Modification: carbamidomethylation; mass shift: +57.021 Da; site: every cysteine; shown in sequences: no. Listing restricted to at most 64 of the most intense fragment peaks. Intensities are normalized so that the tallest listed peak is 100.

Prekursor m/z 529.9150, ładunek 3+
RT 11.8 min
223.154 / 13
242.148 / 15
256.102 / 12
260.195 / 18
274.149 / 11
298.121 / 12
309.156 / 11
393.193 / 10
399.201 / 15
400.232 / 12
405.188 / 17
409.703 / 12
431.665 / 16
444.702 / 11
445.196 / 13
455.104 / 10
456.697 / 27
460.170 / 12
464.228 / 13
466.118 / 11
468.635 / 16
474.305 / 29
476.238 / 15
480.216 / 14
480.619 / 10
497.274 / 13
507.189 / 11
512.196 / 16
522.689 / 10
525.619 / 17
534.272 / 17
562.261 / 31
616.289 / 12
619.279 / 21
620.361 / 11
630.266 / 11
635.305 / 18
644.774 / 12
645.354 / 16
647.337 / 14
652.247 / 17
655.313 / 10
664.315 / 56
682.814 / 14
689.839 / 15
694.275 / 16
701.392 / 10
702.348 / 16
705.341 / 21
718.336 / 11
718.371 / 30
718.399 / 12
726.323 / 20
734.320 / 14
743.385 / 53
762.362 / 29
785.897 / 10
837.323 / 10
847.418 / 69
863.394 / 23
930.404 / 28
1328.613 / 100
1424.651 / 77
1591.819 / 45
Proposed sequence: YPPGFYTGADDEKK, very likely, 90%
Modifications: none
Precursor error: -1.3 ppm
Bond coverage: 6 of 13
Source protein: NADPH-dependent aldose reductase GRE3 (GRE3, P38715)
Organism: Saccharomyces cerevisiae
Observed mass: 1586.723 Da
Matched peaks: 705.34 = y6; 762.36 = y7; 863.39 = y8; 664.32 = y12^2; 1424.65 = y13; 562.26 = b5; 616.29 = y5-H2O; 655.31 = y12-H2O^2; 534.27 = a5; 399.20 = internal-PPGF

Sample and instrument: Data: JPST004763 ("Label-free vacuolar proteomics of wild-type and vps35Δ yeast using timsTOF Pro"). Biological source: Saccharomyces cerevisiae. Sample details: strain: BY4741; material: isolated vacuoles; genotype: vps35 deletion; time: stationary phase. Proteins were digested with trypsin. Spectrometer: timsTOF Pro.